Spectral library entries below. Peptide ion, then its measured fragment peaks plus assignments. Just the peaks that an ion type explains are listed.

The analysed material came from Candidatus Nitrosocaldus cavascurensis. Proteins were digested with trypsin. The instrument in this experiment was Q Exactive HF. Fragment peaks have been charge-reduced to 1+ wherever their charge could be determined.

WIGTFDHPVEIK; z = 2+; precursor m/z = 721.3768
1255.666 | 18 "y11"
1182.553 | 9 "b10"
1142.583 | 87 "y10"
1124.573 | 14 "y10-H2O"
1085.560 | 4 "y9"
984.512 | 7 "y8"
857.391 | 5 "b7"
837.443 | 5 "y7"
704.406 | 5 "y6-H2O"
585.359 | 34 "y5"
371.228 | 5 "y3-H2O"
326.171 | 6 "PVE internal"
300.171 | 11 "b2"
272.175 | 100 "a2"
260.197 | 21 "y2"
159.091 | 26 "imm W"
147.113 | 19 "y1"
130.086 | 8 "y1-NH3"
129.102 | 13 "y1-H2O"
ID confidence: 0.99

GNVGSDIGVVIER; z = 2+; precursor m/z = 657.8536
1143.633 | 7 "y11"
1044.568 | 100 "y10"
987.545 | 28 "y9"
900.514 | 24 "y8"
785.486 | 36 "y7"
672.403 | 88 "y6"
615.381 | 7 "y5"
516.312 | 16 "y4"
417.245 | 11 "y3"
311.135 | 8 "b4-NH3"
287.134 | 6 "y2-NH3"
271.140 | 9 "b3"
175.119 | 78 "y1"
172.072 | 80 "b2"
158.093 | 14 "y1-NH3"
155.045 | 10 "b2-NH3"
ID confidence: 0.99

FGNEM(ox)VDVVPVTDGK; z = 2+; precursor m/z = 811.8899
1622.776 | 34 "precursor"
1175.599 | 6 "y11"
1111.596 | 3 "y11-CH4SO"
1028.562 | 14 "y10"
943.447 | 3 "b9-CH4SO"
929.493 | 28 "y9"
908.381 | 5 "b8"
891.355 | 3 "b8-NH3"
814.465 | 8 "y8"
809.312 | 6 "b7"
715.397 | 18 "y7"
694.284 | 3 "b6"
677.259 | 4 "b6-NH3"
630.289 | 3 "b6-CH4SO"
616.329 | 100 "y6"
598.319 | 8 "y6-H2O"
595.216 | 4 "b5"
578.192 | 3 "b5-NH3"
519.278 | 3 "y5"
448.182 | 6 "b4"
420.210 | 19 "y4"
413.202 | 8 "PVTD internal"
391.127 | 3 "NEM(ox) internal"
319.160 | 8 "y3"
319.139 | 8 "b3"
301.112 | 3 "GNE internal"
244.093 | 4 "NE internal"
205.097 | 4 "b2"
204.134 | 13 "y2"
129.102 | 4 "y1-H2O"
120.081 | 10 "imm F"
ID confidence: 0.99

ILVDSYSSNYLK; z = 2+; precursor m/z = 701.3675
1288.643 | 13 "y11"
1175.557 | 86 "y10"
1076.488 | 75 "y9"
961.461 | 43 "y8"
874.428 | 19 "y7"
711.366 | 29 "y6"
624.334 | 13 "y5"
537.303 | 6 "y4"
452.177 | 4 "YSSN internal"
423.260 | 7 "y3"
328.186 | 4 "LVD internal"
227.175 | 90 "b2"
215.103 | 7 "VD internal"
213.159 | 5 "LV internal"
199.180 | 100 "a2"
185.165 | 10 "LV-CO internal"
147.113 | 7 "y1"
136.076 | 18 "imm Y"
130.086 | 4 "y1-NH3"
129.102 | 6 "y1-H2O"
ID confidence: 0.99